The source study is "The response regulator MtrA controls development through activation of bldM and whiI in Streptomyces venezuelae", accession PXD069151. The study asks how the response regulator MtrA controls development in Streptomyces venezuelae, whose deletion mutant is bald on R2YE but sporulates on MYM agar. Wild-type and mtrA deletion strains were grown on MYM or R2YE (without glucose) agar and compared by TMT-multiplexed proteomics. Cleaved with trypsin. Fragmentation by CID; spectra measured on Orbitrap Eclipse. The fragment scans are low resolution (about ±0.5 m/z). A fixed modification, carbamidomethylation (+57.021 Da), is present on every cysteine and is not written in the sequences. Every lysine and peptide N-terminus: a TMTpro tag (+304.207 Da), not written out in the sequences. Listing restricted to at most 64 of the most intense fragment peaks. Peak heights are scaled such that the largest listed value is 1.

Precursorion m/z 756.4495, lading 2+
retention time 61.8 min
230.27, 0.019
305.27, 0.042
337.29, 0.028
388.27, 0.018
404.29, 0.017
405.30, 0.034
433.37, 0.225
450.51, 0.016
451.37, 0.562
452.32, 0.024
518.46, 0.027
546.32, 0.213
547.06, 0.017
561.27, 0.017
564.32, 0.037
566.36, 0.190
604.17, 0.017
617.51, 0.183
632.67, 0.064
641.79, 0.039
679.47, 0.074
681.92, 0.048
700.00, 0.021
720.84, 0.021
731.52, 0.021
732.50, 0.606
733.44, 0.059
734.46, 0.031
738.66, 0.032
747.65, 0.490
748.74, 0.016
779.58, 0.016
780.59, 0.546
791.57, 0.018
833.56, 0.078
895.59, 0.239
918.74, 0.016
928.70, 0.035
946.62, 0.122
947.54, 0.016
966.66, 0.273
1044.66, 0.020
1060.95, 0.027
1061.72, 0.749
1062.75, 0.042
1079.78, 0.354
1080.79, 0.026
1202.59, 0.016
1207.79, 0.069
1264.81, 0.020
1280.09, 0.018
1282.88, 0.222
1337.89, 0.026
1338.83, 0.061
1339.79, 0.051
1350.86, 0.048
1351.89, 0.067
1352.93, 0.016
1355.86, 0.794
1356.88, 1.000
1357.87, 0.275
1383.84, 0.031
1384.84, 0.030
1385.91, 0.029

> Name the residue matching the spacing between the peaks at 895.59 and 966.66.
With a residue mass of 71.04, alanine (A) matches the gap of 71.07.

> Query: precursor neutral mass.
By the relation M = (m/z − 1.00728) × 2, M is 1510.884 Da.

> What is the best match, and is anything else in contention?
QLADTLDK (0.99)

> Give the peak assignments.
405.30: a1
433.37: b1
451.37: y1
452.32: y1 13C
518.46: a2
546.32: b2
566.36: y2
617.51: b3
679.47: y3
732.50: b4
733.44: b4 13C
747.65: precursor-H2O²⁺
780.59: y4
833.56: b5
895.59: y5
928.70: b6-H2O
946.62: b6
947.54: b6 13C
966.66: y6
1044.66: b7-NH3
1061.72: b7
1079.78: y7
1080.79: y7 13C

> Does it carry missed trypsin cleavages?
Zero missed sites.

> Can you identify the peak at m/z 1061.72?
m/z: 1061.72 | Ion: b7 | Description: the first 7 residues (QLADTLD), charge 1+

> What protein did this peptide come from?
Peptidase M75 (DEJ46_28490, A0A5P2AWY6), residues 242 to 249.